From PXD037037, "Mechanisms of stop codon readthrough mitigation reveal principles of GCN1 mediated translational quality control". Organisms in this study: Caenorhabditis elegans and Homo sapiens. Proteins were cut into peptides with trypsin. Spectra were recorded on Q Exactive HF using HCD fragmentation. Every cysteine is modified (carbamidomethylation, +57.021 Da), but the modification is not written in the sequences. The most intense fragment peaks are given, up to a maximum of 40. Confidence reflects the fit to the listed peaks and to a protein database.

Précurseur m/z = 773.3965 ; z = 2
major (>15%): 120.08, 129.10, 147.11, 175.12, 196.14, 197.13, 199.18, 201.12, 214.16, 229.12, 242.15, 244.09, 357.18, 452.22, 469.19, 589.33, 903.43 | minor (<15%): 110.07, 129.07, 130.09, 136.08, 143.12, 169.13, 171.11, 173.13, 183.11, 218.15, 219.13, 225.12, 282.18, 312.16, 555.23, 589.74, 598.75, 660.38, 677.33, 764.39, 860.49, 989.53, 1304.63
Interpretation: QIEDAESLASGNLAK
Estimated confidence: 99%
PTMs: none
Chemical formula: C64H108N18O26
Theoretical neutral mass: 1544.7682 Da
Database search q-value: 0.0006
Explained peaks: a2+ = 214.16, y2-NH3+ = 201.12, y1+ = 147.11, y1-H2O+ = 129.10, b2+ = 242.15, b4-NH3+ = 469.19, y6+ = 589.33, y9+ = 860.49, y7+ = 660.38, y1-NH3+ = 130.09, y13+ = 1304.63, p-H2O++ = 764.39, y10+ = 989.53, b2-NH3+ = 225.12, y2+ = 218.15